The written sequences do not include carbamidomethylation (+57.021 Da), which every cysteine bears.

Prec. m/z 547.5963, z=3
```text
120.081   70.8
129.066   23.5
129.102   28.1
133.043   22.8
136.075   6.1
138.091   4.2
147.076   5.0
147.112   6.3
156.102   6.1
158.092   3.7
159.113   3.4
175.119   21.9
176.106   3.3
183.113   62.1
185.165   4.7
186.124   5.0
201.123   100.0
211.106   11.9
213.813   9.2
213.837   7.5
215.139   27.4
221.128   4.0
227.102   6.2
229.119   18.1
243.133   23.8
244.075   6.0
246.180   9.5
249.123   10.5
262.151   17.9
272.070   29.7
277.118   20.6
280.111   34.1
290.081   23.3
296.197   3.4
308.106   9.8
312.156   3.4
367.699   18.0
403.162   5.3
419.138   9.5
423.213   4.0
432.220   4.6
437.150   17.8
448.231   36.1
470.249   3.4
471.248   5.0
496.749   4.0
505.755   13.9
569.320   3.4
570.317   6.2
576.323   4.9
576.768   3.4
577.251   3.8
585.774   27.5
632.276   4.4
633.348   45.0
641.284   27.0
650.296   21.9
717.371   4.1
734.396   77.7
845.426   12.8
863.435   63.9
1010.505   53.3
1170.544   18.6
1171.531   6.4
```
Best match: EVIECFETGKWSR [99%]
PTMs: only the fixed ones
Chemical formula: C72H109N19O23S
Precursor error: +0.4 ppm
Backbone bonds with an ion: 11 of 12
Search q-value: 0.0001
Residues the ladder does not order: E1-V2
Peak assignments:
```text
120.081   70.8 immonium F
129.066   23.5 ?
129.102   28.1 ?
133.043   22.8 immonium C(cam)
136.075   6.1 ?
138.091   4.2 ?
147.076   5.0 ?
147.112   6.3 ?
156.102   6.1 ?
158.092   3.7 y1-NH3+
159.113   3.4 ?
175.119   21.9 y1+
176.106   3.3 ?
183.113   62.1 ?
185.165   4.7 ?
186.124   5.0 internal GK
201.123   100.0 a2+
211.106   11.9 b2-H2O+
213.813   9.2 ?
213.837   7.5 ?
215.139   27.4 internal IE-CO
221.128   4.0 ?
227.102   6.2 ?
229.119   18.1 b2+
243.133   23.8 internal IE
244.075   6.0 ?
246.180   9.5 ?
249.123   10.5 internal FE-CO
262.151   17.9 y2+
272.070   29.7 internal EC-H2O
277.118   20.6 internal FE
280.111   34.1 internal CF-CO
290.081   23.3 internal EC
296.197   3.4 ?
308.106   9.8 internal CF
312.156   3.4 ?
367.699   18.0 y6++
403.162   5.3 internal IEC
419.138   9.5 internal ECF-H2O
423.213   4.0 y7-H2O++
432.220   4.6 y7++
437.150   17.8 internal ECF
448.231   36.1 y3+
470.249   3.4 ?
471.248   5.0 b4+
496.749   4.0 y8-H2O++
505.755   13.9 y8++
569.320   3.4 ?
570.317   6.2 ?
576.323   4.9 y4+
576.768   3.4 y9-H2O++
577.251   3.8 y9-NH3++
585.774   27.5 y9++
632.276   4.4 ?
633.348   45.0 y5+
641.284   27.0 y10-H2O++
650.296   21.9 y10++
717.371   4.1 y6-NH3+
734.396   77.7 y6+
845.426   12.8 y7-H2O+
863.435   63.9 y7+
1010.505   53.3 y8+
1170.544   18.6 y9+
1171.531   6.4 ?
```

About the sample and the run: The origin of the sample is Dreissena polymorpha. Proteolytic enzyme: trypsin. Measurements were performed with Q Exactive HF as the instrument.